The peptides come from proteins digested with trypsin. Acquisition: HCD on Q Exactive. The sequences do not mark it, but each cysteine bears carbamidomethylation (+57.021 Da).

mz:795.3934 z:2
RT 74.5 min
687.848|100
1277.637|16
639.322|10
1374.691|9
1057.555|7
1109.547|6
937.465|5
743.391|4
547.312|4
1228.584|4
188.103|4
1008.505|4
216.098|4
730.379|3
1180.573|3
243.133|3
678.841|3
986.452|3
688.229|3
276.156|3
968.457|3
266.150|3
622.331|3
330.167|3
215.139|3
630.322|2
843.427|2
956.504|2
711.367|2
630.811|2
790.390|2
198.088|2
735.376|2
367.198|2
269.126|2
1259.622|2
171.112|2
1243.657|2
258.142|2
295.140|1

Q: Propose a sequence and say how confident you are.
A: NTPPATAFNEGTLEK
Est. probability: 99%

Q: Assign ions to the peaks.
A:
y2: 276.156
y5: 547.312
y7: 790.390
y8: 937.465
y9: 1008.505
y10: 1109.547
y12: 1277.637
y12^2+: 639.322
y13: 1374.691
y13^2+: 687.848
b2: 216.098
y2-18: 258.142
y12-18: 1259.622
y12-18^2+: 630.322
y12-17^2+: 630.811
y13-18^2+: 678.841
b2-18: 198.088
b3-18: 295.140
a2: 188.103
TL internal: 215.139
LE internal: 243.133
PPA internal: 266.150
TPPA internal: 367.198

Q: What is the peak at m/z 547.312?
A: m/z 547.312, ion y5, the last 5 residues (GTLEK), charge 1+.

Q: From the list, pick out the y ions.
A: y2, y5, y7, y8, y9, y10, y12 and y13.